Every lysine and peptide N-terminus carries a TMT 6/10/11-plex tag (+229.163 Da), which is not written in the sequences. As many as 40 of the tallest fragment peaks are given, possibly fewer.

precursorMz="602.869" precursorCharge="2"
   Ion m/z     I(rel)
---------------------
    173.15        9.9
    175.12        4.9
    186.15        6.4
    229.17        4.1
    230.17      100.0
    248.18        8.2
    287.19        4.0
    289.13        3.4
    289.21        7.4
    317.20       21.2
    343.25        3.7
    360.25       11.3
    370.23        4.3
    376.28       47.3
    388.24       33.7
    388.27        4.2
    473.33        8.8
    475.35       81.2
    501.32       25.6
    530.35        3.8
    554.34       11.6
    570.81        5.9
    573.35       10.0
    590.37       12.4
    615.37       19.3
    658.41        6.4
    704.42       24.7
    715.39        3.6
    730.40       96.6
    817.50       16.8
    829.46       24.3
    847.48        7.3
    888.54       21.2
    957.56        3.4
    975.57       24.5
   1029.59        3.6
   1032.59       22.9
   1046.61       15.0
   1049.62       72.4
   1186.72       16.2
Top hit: SALNDVK
ID confidence: 0.99
Also possible: none found
Monoisotopic mass: 1203.7229 Da
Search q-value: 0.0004
Precursor neutral mass: 1203.723 Da
Explained peaks:
- 230.17: whole tag
- 289.21: a1
- 317.20: b1
- 360.25: a2
- 370.23: b2-H2O
- 376.28: y1
- 388.24: b2
- 473.33: a3
- 475.35: y2
- 501.32: b3
- 573.35: y3-NH3
- 590.37: y3
- 615.37: b4
- 704.42: y4
- 730.40: b5
- 817.50: y5
- 829.46: b6
- 888.54: y6

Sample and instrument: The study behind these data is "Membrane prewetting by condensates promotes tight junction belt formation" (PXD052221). The specimen is from Canis lupus familiaris. Sample details: strain: MDCK-II. The enzyme used for digestion was trypsin. MS instrument: Orbitrap Fusion Lumos.